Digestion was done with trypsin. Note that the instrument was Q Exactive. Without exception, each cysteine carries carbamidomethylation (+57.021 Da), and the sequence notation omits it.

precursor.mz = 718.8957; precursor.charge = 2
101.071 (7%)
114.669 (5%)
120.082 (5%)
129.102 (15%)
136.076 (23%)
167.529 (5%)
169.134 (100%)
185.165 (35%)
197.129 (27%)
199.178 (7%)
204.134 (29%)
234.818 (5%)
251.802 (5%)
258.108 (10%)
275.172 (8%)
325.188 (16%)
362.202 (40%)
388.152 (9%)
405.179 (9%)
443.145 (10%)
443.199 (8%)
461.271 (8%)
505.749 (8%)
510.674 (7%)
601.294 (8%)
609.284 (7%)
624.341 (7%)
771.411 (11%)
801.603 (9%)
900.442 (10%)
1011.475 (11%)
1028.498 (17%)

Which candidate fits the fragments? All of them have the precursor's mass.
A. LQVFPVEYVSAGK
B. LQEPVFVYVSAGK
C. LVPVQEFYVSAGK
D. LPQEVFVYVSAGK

Best fit: C

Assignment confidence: very high
Identified fragments:
- internal VP-CO, 169.134
- y(4), 362.202
- a(2), 185.165
- y(2), 204.134
- internal VP, 197.129
- Imm-Y, 136.076
- y(9), 1028.498
- internal PVQ, 325.188
- y(1)-H2O, 129.102
- y(9)-NH3, 1011.475
- y(7), 771.411
- y(8), 900.442
- internal QE, 258.108
- internal QEF, 405.179
- internal PVQEF, 601.294
- y(5), 461.271
- y(3), 275.172
- y(9)-H2O++, 505.749
- y(6), 624.341
- Imm-Q, 101.071
- Imm-F, 120.082